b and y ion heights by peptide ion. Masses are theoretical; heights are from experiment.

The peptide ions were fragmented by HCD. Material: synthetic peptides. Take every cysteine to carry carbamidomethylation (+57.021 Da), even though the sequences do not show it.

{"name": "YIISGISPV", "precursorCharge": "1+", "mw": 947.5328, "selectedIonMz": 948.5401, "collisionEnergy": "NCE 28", "peak_list": [[215.139, 72, "y2+"], [277.155, 52, "b2+"], [302.171, 48, "y3+"], [390.239, 21, "b3+"], [477.271, 21, "b4+"], [534.292, 100, "b5+"], [559.309, 18, "y6+"], [647.376, 45, "b6+"], [672.393, 13, "y7+"], [734.408, 51, "b7+"], [831.461, 54, "b8+"]]}

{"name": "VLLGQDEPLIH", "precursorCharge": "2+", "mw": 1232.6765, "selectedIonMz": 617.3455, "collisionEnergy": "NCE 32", "peak_list": [[156.077, 45, "y1+"], [213.160, 100, "b2+"], [269.161, 22, "y2+"], [326.244, 6, "b3+"], [382.245, 4, "y3+"], [383.265, 2, "b4+"], [426.217, 6, "y7++"], [454.727, 2, "y8++"], [479.298, 66, "y4+"], [511.269, 9, "y9++"], [567.811, 2, "y10++"], [608.340, 14, "y5+"], [626.351, 1, "b6+"], [723.367, 27, "y6+"], [755.393, 2, "b7+"], [851.426, 7, "y7+"], [852.446, 3, "b8+"], [908.447, 86, "y8+"], [1021.531, 45, "y9+"], [1134.615, 2, "y10+"]]}

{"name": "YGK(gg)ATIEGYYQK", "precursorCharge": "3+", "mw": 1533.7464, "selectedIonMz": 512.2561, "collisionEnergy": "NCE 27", "peak_list": [[147.113, 12, "y1+"], [221.092, 5, "b2+"], [275.171, 11, "y2+"], [301.153, 4, "y4++"], [318.161, 3, "b5++"], [329.663, 2, "y5++"], [374.703, 4, "b6++"], [438.235, 28, "y3+"], [439.224, 9, "b7++"], [450.727, 4, "y7++"], [463.230, 9, "b3+"], [501.251, 3, "y8++"], [534.267, 9, "b4+"], [601.298, 14, "y4+"], [635.315, 45, "b5+"], [657.838, 4, "y10++"], [658.320, 100, "y5+"], [686.349, 4, "y11++"], [748.399, 26, "b6+"], [787.362, 93, "y6+"], [877.441, 3, "b7+"], [900.446, 11, "y7+"], [934.463, 2, "b8+"], [1001.494, 5, "y8+"], [1072.531, 4, "y9+"]]}

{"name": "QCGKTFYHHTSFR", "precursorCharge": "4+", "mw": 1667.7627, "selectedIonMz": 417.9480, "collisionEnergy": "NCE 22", "peak_list": [[255.637, 11, "y4++"], [289.096, 6, "b2+"], [316.488, 3, "y7+++"], [322.187, 6, "y2+"], [324.167, 69, "y5++"], [365.510, 9, "y8+++"], [392.696, 49, "y6++"], [399.193, 29, "y9+++"], [441.891, 9, "y10+++"], [460.898, 100, "y11+++"], [474.228, 89, "y7++"], [510.267, 54, "y4+"], [511.729, 6, "b8++"], [514.242, 60, "y12+++"], [547.762, 51, "y8++"], [598.286, 37, "y9++"], [647.326, 34, "y5+"]]}

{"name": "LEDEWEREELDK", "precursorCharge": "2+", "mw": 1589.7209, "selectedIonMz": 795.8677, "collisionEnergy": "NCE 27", "peak_list": [[147.113, 73, "y1+"], [243.134, 41, "b2+"], [262.140, 83, "y2+"], [358.161, 25, "b3+"], [375.224, 42, "y3+"], [487.203, 21, "b4+"], [504.266, 19, "y4+"], [544.238, 4, "b8++"], [552.770, 9, "y8++"], [608.759, 14, "b9++"], [617.291, 80, "y9++"], [633.309, 10, "y5+"], [665.302, 6, "b10++"], [673.283, 7, "b5+"], [674.804, 100, "y10++"], [722.815, 18, "b11++"], [739.326, 43, "y11++"], [789.410, 35, "y6+"], [802.325, 14, "b6+"], [918.453, 23, "y7+"], [958.427, 17, "b7+"], [1087.469, 34, "b8+"], [1104.532, 28, "y8+"], [1216.512, 66, "b9+"], [1233.575, 9, "y9+"], [1329.596, 55, "b10+"], [1348.602, 32, "y10+"], [1444.623, 86, "b11+"], [1477.644, 4, "y11+"]]}

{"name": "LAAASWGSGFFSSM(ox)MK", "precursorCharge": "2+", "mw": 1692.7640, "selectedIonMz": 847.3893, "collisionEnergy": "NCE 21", "peak_list": [[147.113, 9, "y1+"], [185.128, 19, "b2+"], [256.166, 44, "b3+"], [327.203, 21, "b4+"], [414.235, 25, "b5+"], [425.189, 11, "y3+"], [512.221, 20, "y4+"], [599.253, 24, "y5+"], [600.314, 19, "b6+"], [657.336, 10, "b7+"], [684.292, 11, "y12++"], [719.810, 21, "y13++"], [746.321, 28, "y6+"], [755.329, 26, "y14++"], [893.390, 10, "y7+"], [948.457, 8, "b10+"], [950.411, 34, "y8+"], [1037.443, 28, "y9+"], [1094.464, 100, "y10+"], [1280.544, 42, "y11+"], [1367.576, 61, "y12+"], [1438.613, 8, "y13+"], [1509.650, 7, "y14+"]]}

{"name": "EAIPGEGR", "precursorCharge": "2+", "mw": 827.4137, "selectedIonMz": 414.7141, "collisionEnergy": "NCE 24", "peak_list": [[201.087, 28, "b2+"], [232.140, 3, "y2+"], [258.132, 63, "y5++"], [314.171, 4, "b3+"], [314.674, 4, "y6++"], [418.204, 7, "y4+"], [515.257, 100, "y5+"], [628.341, 4, "y6+"]]}

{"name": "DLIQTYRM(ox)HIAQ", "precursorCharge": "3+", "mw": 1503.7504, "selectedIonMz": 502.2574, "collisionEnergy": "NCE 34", "peak_list": [[147.076, 91, "y1+"], [218.114, 79, "y2+"], [229.118, 99, "b2+"], [331.198, 10, "y3+"], [342.202, 7, "b3+"], [386.200, 2, "y6++"], [467.732, 7, "y7++"], [468.257, 10, "y4+"], [518.256, 34, "y8++"], [519.258, 4, "b8++"], [582.285, 72, "y9++"], [587.787, 7, "b9++"], [615.292, 3, "y5+"], [638.827, 100, "y10++"], [695.369, 3, "y11++"], [771.393, 6, "y6+"], [934.456, 7, "y7+"], [1035.504, 19, "y8+"], [1037.508, 3, "b8+"], [1163.563, 1, "y9+"], [1174.567, 2, "b9+"]]}

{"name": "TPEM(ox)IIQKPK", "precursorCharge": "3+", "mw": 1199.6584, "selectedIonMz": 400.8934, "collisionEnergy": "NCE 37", "peak_list": [[147.113, 22, "y1+"], [199.108, 31, "b2+"], [244.166, 100, "y2+"], [307.205, 1, "y5++"], [328.150, 19, "b3+"], [372.261, 22, "y3+"], [475.186, 27, "b4+"], [500.319, 21, "y4+"], [588.270, 6, "b5+"], [613.403, 15, "y5+"], [726.487, 6, "y6+"], [873.523, 1, "y7+"], [1002.565, 1, "y8+"]]}

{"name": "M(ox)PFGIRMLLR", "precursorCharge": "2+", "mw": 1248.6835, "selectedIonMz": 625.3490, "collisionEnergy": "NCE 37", "peak_list": [[175.119, 100, "y1+"], [245.095, 5, "b2+"], [288.203, 7, "y2+"], [392.164, 3, "b3+"], [401.287, 9, "y3+"], [429.771, 5, "y7++"], [503.305, 3, "y8++"], [532.328, 15, "y4+"], [538.293, 4, "b9++"], [551.831, 35, "y9++"], [858.534, 4, "y7+"], [1005.603, 3, "y8+"], [1075.579, 8, "b9+"], [1102.655, 3, "y9+"]]}

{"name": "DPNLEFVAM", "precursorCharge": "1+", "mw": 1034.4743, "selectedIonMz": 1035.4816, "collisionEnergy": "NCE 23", "peak_list": [[327.130, 4, "b3+"], [440.214, 12, "b4+"], [467.232, 2, "y4+"], [569.257, 36, "b5+"], [596.275, 3, "y5+"], [716.325, 51, "b6+"], [815.393, 100, "b7+"], [823.402, 1, "y7+"], [886.430, 54, "b8+"]]}

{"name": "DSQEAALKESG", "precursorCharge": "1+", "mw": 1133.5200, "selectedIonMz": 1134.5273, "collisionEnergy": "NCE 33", "peak_list": [[203.066, 3, "b2+"], [331.125, 12, "b3+"], [420.209, 69, "y4+"], [460.167, 33, "b4+"], [531.205, 56, "b5+"], [533.293, 34, "y5+"], [602.242, 100, "b6+"], [604.330, 26, "y6+"], [675.367, 11, "y7+"], [715.326, 28, "b7+"], [804.410, 6, "y8+"], [843.421, 4, "b8+"], [972.463, 53, "b9+"], [1019.500, 7, "y10+"], [1059.495, 11, "b10+"]]}

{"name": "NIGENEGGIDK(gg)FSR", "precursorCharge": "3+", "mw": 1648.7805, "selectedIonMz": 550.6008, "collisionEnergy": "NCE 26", "peak_list": [[175.119, 3, "y1+"], [228.134, 15, "b2+"], [262.151, 6, "y2+"], [285.156, 1, "b3+"], [383.696, 3, "y5++"], [409.219, 9, "y3+"], [440.238, 1, "y6++"], [468.749, 2, "y7++"], [497.259, 4, "y8++"], [561.781, 4, "y9++"], [618.802, 14, "y10++"], [651.357, 6, "y4+"], [657.284, 2, "b6+"], [683.323, 6, "y11++"], [694.826, 3, "b12++"], [711.834, 100, "y12++"], [766.384, 18, "y5+"], [768.376, 5, "y13++"], [771.327, 1, "b8+"], [879.468, 4, "y6+"], [936.490, 9, "y7+"], [993.511, 23, "y8+"], [1122.554, 5, "y9+"], [1236.597, 2, "y10+"], [1422.661, 1, "y12+"]]}